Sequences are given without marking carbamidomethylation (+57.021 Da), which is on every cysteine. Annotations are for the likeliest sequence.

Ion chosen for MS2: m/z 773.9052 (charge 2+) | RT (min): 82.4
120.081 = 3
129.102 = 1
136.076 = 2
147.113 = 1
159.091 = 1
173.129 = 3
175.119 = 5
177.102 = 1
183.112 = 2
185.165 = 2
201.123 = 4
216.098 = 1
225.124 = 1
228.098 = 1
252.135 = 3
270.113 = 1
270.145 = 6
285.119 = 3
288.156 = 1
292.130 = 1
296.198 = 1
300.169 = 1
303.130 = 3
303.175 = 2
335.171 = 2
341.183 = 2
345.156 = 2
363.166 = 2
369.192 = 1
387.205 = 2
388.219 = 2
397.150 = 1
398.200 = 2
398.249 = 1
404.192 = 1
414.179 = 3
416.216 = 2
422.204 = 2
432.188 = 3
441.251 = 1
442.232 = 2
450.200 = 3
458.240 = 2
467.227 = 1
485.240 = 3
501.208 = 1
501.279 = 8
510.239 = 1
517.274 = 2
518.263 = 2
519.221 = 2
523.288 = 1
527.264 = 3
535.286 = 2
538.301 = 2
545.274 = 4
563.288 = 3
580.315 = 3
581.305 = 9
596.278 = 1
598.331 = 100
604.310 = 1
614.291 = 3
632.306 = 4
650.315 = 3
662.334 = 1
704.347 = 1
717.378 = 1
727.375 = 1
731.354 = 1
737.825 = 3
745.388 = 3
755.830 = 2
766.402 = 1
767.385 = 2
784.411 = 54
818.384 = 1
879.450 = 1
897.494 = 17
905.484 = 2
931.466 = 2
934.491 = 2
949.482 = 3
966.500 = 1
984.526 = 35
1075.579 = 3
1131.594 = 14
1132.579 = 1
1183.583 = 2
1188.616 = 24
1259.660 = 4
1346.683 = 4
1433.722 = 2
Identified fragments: F immonium = 120.081, W immonium = 159.091, a2 = 173.129, y1 = 175.119, b2-H2O = 183.112, b2 = 201.123, int. SAG = 216.098, b3-H2O = 270.145, b3 = 288.156, int. GFS = 292.130, int. IW = 300.169, int. SSAG = 303.130, y2 = 303.175, b4-H2O = 341.183, int. SAGF = 363.166, int. SIW-H2O = 369.192, int. SIW = 387.205, a5 = 388.219, b5-H2O = 398.200, b5 = 416.216, y4 = 501.279, a6 = 535.286, b6-H2O = 545.274, b6 = 563.288, y5-H2O = 580.315, y5-NH3 = 581.305, y5 = 598.331, b7-H2O = 632.306, b7 = 650.315, b8-H2O = 745.388, y6-H2O = 766.402, y6-NH3 = 767.385, y6 = 784.411, y7 = 897.494, b9-H2O = 931.466, b9 = 949.482, y8 = 984.526, y9 = 1131.594, y10 = 1188.616, y11 = 1259.660, y12 = 1346.683, y13 = 1433.722
Top candidate: LSSAGFSIWPPTQR
Reliability: very high, 99%
Lower-ranked matches: nothing close
Modifications: none
Molecular formula: C71H107N19O20
Error: +1.2 ppm
Bonds covered: 12 of 13
Organism: Pisum sativum
Observed mass: 1545.796 Da
Order taken from the database: P11-T12

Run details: Sampled organism(s): Lathyrus oleraceus. Enzyme used for proteolysis: trypsin. For these measurements the instrument was Orbitrap Eclipse.